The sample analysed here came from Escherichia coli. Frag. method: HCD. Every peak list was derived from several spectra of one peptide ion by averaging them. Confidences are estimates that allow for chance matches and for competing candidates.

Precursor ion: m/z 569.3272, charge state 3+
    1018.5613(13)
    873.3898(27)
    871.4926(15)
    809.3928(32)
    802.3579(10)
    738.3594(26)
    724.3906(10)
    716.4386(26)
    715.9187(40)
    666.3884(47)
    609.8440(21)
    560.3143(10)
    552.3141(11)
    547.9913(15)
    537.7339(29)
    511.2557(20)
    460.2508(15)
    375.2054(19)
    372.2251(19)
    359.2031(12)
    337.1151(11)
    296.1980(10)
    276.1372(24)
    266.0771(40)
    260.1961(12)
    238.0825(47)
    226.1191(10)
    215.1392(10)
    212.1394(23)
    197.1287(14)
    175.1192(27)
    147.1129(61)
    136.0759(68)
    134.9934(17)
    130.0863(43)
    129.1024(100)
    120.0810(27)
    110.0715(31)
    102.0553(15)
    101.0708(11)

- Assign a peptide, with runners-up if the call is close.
  M(ox)KVLTVFGTRPEAIK
Assignment confidence: 99%

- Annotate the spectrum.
  102.0553 immonium E
120.0810 immonium F
129.1024 y1-H2O
130.0863 y1-NH3
147.1129 y1
212.1394 b2-CH4SO
260.1961 y2
276.1372 b2
375.2054 b3
547.9913 p-CH4SO^3+
609.8440 y11^2+
666.3884 y12^2+
715.9187 y13^2+
871.4926 y8
1018.5613 y9

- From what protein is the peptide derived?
  UDP-N-acetylglucosamine 2-epimerase (wecB, P27828), residues 1 to 15.